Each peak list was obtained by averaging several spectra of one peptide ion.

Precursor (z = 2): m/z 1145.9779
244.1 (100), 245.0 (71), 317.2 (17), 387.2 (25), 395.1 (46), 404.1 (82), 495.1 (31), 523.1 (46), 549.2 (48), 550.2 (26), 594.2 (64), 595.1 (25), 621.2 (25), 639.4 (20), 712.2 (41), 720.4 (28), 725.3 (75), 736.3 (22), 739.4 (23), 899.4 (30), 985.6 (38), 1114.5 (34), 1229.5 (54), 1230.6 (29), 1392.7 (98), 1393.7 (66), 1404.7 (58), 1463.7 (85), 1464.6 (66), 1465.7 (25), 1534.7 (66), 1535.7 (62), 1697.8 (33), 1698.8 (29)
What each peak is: 244.1: y2 | 1392.7: y11 | 1463.7: y12 | 404.1: y3 | 725.3: y6 | 1393.7: y11 isotope | 1534.7: y13 | 1464.6: y12 isotope | 594.2: b5 | 1535.7: y13 isotope | 1229.5: y10 | 523.1: b4 | 985.6: y8 | 1114.5: y9 | 1697.8: y14 | 495.1: a4 | 899.4: b8 | 1230.6: y10 isotope | 1698.8: y14 isotope | 387.2: y3-NH3 | 621.2: y5-NH3 | 595.1: b5 isotope | 739.4: b6-H2O
Ranking:
* YDDEAYAAYDELFSYAC(+57.02)PK 99%
Molecular formula: C104H139N21O36S
Calculated monoisotopic mass: 2289.9412 Da

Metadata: The sample material stems from Zea mays. Fragmentation mode: HCD. Fragment masses are of low resolution, good to about 0.5 m/z.